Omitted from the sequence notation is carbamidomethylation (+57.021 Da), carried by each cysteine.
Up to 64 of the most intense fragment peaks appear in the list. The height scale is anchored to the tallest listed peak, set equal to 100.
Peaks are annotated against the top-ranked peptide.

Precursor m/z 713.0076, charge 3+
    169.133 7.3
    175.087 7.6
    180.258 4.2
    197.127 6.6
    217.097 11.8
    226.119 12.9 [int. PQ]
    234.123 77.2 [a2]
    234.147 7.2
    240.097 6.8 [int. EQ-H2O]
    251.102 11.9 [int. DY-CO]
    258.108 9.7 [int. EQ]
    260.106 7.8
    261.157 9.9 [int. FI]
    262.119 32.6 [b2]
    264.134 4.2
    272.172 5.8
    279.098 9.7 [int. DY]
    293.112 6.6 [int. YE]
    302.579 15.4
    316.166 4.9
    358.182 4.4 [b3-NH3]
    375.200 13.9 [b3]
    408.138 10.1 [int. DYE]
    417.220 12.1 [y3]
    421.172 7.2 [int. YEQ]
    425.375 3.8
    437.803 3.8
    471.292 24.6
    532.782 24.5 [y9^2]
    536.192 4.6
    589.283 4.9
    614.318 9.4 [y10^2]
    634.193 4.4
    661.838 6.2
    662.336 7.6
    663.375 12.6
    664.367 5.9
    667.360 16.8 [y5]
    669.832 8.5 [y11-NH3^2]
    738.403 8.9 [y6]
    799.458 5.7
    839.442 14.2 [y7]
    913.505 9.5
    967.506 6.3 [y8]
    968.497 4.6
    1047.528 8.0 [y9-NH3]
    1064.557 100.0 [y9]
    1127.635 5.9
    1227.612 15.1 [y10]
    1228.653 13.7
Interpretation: NFIDYEQYPQTAHIQNR - near certain
Calculated monoisotopic mass: 2136.0025 Da | Matched intensity: 69% | Cleavages seen: 9 of 16 | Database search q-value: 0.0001 | From protein: Glutamate decarboxylase (ASPBRDRAFT_46120, A0A1L9UAY6) | Protein's organism: Aspergillus brasiliensis | Precursor neutral mass: 2136.001 Da | Order taken from the database: N1-F2, D4-Q7, H13-I14, Q15-R17

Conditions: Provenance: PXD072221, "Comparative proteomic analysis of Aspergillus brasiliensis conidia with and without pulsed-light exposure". Sample species: Aspergillus brasiliensis CBS 101740. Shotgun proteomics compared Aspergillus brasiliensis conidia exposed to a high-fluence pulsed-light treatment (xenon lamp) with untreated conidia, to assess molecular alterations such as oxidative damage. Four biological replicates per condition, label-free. Experimental condition: strain: CBS 101740; material: conidia; treatment: untreated control; dose: 0 J/cm2. Proteolysis: trypsin. Data acquired on Q Exactive HF.